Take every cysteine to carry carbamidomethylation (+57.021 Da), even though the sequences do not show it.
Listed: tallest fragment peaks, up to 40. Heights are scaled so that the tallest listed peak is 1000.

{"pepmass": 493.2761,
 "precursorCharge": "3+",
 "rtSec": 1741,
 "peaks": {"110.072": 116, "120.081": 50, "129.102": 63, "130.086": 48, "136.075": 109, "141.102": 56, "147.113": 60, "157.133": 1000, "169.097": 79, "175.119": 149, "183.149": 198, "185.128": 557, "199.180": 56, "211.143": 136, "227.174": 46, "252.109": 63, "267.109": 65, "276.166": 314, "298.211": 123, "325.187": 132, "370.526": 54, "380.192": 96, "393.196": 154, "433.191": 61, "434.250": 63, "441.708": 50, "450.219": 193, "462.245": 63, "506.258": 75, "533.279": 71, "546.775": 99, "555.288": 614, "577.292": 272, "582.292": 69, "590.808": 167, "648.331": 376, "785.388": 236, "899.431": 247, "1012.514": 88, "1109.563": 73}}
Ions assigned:
110.07: imm. H
141.10: int AP-CO
157.13: a2
169.10: int AP
175.12: y1
183.15: int PL-CO
185.13: b2
199.18: int LL-CO
211.14: int PL
227.17: int LL
252.11: int NH
276.17: y2
298.21: b3
325.19: int PLN
393.20: y7++
441.71: y8-NH3++
450.22: y8++
462.25: int PLNH
506.26: y4
533.28: int PLNHA
546.78: y10-NH3++
555.29: y10++
577.29: y5
582.29: y11-NH3++
590.81: y11++
648.33: y6
785.39: y7
899.43: y8
1012.51: y9
1109.56: y10
Proposed peptide: ALLAPLNHAATETR
Assignment confidence: near certain
Modified residues: none | Monoisotopic mass: 1476.8049 Da | Precursor error: +1.1 ppm | Share of listed intensity explained: 90% | Bonds covered: 11 of 13 | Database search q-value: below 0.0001 | Residues whose order the peaks leave open: A1-L2, T11-E12

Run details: The digestion used trypsin. Fragmentation was carried out by HCD, with Q Exactive as the instrument.